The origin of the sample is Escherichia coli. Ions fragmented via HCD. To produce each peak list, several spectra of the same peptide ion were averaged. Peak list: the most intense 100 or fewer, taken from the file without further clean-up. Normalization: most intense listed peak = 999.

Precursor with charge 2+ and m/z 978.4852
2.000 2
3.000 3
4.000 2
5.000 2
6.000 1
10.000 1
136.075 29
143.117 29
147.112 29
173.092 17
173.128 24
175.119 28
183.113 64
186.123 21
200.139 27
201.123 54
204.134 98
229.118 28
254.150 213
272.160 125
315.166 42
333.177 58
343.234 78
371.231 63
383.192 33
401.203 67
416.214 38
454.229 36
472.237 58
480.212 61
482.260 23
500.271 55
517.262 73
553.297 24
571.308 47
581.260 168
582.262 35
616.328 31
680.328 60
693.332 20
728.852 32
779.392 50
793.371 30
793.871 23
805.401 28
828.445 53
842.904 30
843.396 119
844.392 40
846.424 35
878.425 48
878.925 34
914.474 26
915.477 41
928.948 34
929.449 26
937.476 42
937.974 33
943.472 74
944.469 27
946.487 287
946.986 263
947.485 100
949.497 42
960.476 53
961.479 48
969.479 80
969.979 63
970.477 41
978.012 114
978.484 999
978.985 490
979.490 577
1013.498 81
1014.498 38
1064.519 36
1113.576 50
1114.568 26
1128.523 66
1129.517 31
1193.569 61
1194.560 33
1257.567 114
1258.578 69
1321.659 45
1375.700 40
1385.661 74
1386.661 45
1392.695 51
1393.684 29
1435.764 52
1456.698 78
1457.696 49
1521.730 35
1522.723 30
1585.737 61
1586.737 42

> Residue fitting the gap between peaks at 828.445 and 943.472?
Measured gap 115.027 versus residue mass 115.027: a match to aspartate (D).

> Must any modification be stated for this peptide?
Yes, the peptide has oxidation on M15.

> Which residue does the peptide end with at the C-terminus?
K, that is, lysine.

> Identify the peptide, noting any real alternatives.
1) VTAVEAKEDGIYVTM[Oxidation]EGK	99%

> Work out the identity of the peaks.
immonium Y	136.075
y1	147.112
int(TA)	173.092
a2	173.128
b2-H2O	183.113
y2-H2O	186.123
int(AK)	200.139
b2	201.123
y2	204.134
int(VE)	229.118
b3-H2O	254.150
b3	272.160
y3-H2O	315.166
y3	333.177
a4	343.234
b4	371.231
int(TAVE)	401.203
y4-CH4SO	416.214
b9(2+)	472.237
y4	480.212
b5-H2O	482.260
b5	500.271
y5-CH4SO	517.262
b6-H2O	553.297
b6	571.308
y5	581.260
y5 13C	582.262
y6-CH4SO	616.328
y6	680.328
y12(2+)	693.332
y13(2+)	728.852
y7-CH4SO	779.392
y14(2+)	793.371
y14(2+) 13C	793.871
b8	828.445
y15(2+)	842.904
y7	843.396
y7 13C	844.392
y16-CH4SO(2+)	846.424
y16(2+)	878.425
y16(2+) 13C	878.925
a9	915.477
y17(2+)	928.948
y17(2+) 13C	929.449
b9	943.472
b9 13C	944.469
parent-CH4SO(2+)	946.487
parent-CH4SO(2+) 13C	946.986
parent-CH4SO(2+) 13C2	947.485
y9-CH4SO	949.497
parent-H2O(2+)	969.479
parent-H2O(2+) 13C	969.979
parent-H2O(2+) 13C2	970.477
parent(2+)	978.484
parent(2+) 13C	978.985
parent(2+) 13C2	979.490
y9	1013.498
y9 13C	1014.498
y10-CH4SO	1064.519
b11	1113.576
b11 13C	1114.568
y10	1128.523
y10 13C	1129.517
y11-CH4SO	1193.569
y11-CH4SO 13C	1194.560
y11	1257.567
y11 13C	1258.578
y12-CH4SO	1321.659
b13	1375.700
y12	1385.661
y12 13C	1386.661
y13-CH4SO	1392.695
y13-CH4SO 13C	1393.684
y13	1456.698
y13 13C	1457.696
y14-CH4SO	1521.730
y14-CH4SO 13C	1522.723
y14	1585.737
y14 13C	1586.737

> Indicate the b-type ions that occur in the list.
b2, b3, b4, b5, b6, b8, b9, b11 and b13.